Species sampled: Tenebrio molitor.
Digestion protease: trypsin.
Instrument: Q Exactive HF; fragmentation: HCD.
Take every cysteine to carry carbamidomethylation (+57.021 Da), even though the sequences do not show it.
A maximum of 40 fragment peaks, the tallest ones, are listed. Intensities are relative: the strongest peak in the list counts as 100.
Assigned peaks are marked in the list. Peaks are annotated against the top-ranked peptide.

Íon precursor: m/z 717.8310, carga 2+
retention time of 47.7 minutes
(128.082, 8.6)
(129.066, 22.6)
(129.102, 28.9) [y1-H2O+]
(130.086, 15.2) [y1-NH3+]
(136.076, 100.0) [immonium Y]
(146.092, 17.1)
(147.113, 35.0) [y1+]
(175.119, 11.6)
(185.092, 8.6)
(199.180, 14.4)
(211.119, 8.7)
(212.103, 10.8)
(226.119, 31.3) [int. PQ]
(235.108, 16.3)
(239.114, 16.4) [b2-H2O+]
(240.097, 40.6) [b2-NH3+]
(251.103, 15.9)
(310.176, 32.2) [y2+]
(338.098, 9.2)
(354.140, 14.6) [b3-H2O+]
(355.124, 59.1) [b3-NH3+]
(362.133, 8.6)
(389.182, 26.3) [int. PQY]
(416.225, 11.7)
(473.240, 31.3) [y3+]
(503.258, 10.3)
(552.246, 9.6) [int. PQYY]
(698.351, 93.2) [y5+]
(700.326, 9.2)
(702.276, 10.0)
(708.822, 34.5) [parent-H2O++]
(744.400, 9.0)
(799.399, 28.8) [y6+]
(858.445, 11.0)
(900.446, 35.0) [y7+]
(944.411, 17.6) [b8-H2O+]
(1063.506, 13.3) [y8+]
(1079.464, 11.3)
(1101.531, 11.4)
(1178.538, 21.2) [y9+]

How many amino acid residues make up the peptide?
Peptide length = 11 residues.

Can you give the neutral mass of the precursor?
1433.647 Da, from (m/z − 1.00728) × 2.

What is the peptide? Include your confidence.
QQDYTTPQYYK
Reliability: 0.99
Alternative assignments: none